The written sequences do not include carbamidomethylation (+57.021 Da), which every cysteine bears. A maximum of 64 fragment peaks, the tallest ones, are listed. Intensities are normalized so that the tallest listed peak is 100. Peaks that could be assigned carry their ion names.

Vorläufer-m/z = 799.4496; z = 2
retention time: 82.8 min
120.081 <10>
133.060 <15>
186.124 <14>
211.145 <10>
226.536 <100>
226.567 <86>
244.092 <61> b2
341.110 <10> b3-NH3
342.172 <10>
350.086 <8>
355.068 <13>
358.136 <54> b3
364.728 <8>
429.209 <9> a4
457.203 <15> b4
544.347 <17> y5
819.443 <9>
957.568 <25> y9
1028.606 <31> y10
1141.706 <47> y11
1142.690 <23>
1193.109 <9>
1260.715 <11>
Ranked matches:
#1 DQNVLAAQTIANIVK: very likely
Modifications: none | Molecular formula: C69H120N20O23 | Precursor error: +0.7 ppm | Explained intensity: 45% | Bond coverage: 6 of 14 | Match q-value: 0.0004 | Source protein: T-complex protein 1 subunit alpha (FOMPIDRAFT_1021074, S8ELA9) | Residues: 24-38 | Stretches of unproven order: D1-Q2, A7-I10, A11-K15

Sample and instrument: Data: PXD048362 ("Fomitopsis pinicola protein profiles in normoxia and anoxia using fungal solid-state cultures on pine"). The sample comes from Fomitopsis pinicola. The proteins underwent trypsin digestion. Acquired on Orbitrap Exploris 480.